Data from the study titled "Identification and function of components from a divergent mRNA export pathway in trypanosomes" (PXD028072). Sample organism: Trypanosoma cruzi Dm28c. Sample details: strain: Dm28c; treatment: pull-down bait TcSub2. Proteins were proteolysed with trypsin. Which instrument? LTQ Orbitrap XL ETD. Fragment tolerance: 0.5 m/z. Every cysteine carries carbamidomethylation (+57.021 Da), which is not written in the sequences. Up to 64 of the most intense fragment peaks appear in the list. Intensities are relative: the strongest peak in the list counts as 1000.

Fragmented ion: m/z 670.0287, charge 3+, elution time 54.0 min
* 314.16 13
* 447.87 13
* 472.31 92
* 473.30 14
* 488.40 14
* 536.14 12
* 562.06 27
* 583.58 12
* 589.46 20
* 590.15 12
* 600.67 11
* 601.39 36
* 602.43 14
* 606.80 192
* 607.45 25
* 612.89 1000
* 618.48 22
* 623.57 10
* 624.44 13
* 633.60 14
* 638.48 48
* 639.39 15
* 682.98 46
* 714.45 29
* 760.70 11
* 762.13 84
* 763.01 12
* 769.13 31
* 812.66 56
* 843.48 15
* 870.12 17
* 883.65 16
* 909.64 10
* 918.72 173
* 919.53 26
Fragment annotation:
| m/z | ion |
|---|---|
| 472.31 | y4 |
| 601.39 | y5 |
| 714.45 | y6 |
| 762.13 | y13 2+ |
| 812.66 | y14 2+ |
| 918.72 | y16 2+ |
| 612.89 | y16 3+ |
| 769.13 | b14 2+ |
| 606.80 | y16-H2O 3+ |
| 473.30 | y4 isotope |
| 602.43 | y5 isotope |
Top hit: TAPDTPIRVDVELEPSLR
ID confidence: confident
Next best: none
Elemental formula: C87H146N24O30
Calculated mass: 2007.0637 Da
Explained intensity: 80%
Bonds covered: 6 of 17
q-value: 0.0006
Species: Trypanosoma cruzi
Precursor neutral mass: 2007.064 Da
Stretches of unproven order: T1-A2, P3-D4, P6-E12, P15-R18